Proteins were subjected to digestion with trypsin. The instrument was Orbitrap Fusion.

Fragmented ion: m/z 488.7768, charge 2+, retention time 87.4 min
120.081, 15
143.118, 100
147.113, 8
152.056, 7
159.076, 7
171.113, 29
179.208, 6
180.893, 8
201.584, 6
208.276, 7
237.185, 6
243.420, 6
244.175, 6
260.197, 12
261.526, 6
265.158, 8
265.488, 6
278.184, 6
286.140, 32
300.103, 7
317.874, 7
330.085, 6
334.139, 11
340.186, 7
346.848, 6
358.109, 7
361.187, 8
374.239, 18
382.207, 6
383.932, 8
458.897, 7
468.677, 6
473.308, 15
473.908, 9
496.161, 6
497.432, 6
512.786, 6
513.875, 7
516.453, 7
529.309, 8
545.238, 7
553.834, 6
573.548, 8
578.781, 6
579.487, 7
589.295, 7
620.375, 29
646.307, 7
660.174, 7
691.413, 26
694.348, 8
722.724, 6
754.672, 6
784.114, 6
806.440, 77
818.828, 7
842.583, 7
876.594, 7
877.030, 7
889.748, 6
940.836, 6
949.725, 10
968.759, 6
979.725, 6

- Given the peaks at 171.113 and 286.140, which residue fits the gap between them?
  Taking the difference yields 115.027, in agreement with aspartate (D), residue mass 115.027.

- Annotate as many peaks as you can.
  y1 +K 147.113
y2 +L 260.197
y3 +N 374.239
y4 +V 473.308
y5 +F 620.375
y6 +A 691.413
y7 +D 806.440
b2 +GL 171.113
b3 +D 286.140
a2 143.118
int. DAF 334.139
int. FVN 361.187
imm. F 120.081

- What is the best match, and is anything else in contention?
  GLDAFVNLK
Conf.: 0.99